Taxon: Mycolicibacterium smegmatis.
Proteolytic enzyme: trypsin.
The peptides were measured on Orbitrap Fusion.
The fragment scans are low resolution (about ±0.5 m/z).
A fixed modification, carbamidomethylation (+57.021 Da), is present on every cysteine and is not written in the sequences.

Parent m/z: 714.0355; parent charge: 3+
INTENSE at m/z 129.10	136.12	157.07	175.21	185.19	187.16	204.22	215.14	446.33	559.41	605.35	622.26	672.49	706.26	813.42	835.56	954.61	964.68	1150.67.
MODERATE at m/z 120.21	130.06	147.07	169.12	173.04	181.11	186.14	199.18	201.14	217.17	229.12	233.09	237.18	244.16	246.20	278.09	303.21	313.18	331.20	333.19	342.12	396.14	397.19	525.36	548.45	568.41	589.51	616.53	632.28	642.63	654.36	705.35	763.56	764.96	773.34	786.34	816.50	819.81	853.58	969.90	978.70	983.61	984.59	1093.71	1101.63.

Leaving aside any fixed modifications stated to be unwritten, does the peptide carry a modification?
None.

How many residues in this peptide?
It contains 21 residues.

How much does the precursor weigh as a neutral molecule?
Applying (m/z − 1.00728) × 3 yields 2139.085 Da.

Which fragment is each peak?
{"imm F": 120.21, "y1-H2O": 129.10, "y1": 147.07, "a2": 157.07, "b2": 185.19, "y2": 204.22, "y3 or y7(2+)": 303.21, "y6": 548.45, "y7": 605.35, "y8": 706.26, "y15(2+)": 764.96, "y16(2+)": 813.42, "y9": 853.58, "y10": 954.61, "y19(2+)": 978.70, "y11": 1101.63}

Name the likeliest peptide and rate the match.
ALTDNPALDKFTFTGSSAVGK (near certain)

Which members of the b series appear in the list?
b2.